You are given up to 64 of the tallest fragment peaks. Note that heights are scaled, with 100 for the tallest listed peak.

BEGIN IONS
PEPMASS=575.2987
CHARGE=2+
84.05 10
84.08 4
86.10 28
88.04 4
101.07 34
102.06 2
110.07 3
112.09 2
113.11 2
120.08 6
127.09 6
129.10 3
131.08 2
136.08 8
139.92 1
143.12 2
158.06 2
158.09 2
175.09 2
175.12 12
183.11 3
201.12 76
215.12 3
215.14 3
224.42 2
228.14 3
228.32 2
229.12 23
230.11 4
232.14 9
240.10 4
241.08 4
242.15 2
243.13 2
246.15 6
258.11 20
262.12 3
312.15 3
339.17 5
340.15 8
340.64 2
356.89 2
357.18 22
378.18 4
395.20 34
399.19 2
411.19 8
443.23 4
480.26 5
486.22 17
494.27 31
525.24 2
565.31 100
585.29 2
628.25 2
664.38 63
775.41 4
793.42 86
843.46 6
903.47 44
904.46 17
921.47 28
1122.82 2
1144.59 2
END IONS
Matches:
1. DLQEVAVYGR (prob. 99%)
Chemical formula: C50H80N14O17
Calculated monoisotopic mass: 1148.5826 Da
Matched intensity: 88%
From protein: 4-hydroxy-tetrahydrodipicolinate reductase (dapB, P38103)
Taxon: Pseudomonas aeruginosa
Measured neutral mass: 1148.583 Da
Order taken from the database: D1-L2
Peak assignments:
84.05: immonium E-H2O
86.10: immonium L/I
88.04: a1
101.07: immonium Q
102.06: immonium E
112.09: immonium R-NH3
136.08: immonium Y
158.09: y1-NH3
175.12: y1
201.12: a2
215.12: y2-NH3
229.12: b2
230.11: int QE-CO
232.14: y2
240.10: int QE-H2O
242.15: int LQ
258.11: int QE
339.17: b3-H2O
340.15: b3-NH3
357.18: b3
378.18: y3-NH3
395.20: y3
486.22: b4
494.27: y4
565.31: y5
585.29: b5
664.38: y6
775.41: y7-H2O
793.42: y7
903.47: y8-H2O
904.46: y8-NH3
921.47: y8

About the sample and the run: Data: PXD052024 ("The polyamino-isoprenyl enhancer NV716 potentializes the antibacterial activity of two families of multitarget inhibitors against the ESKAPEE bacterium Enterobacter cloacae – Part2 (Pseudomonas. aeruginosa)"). The sample analysed here came from Pseudomonas aeruginosa BWHPSA046. The sample: strain: PAO1; material: total cell lysate; extract: streptavidin enrichment of desthiobiotin-clicked proteins. Peptides were produced with trypsin as the protease. Recorded on Q Exactive Plus. These are deconvoluted peaks, so an ion of higher charge, the precursor included, can appear at its 1+ m/z.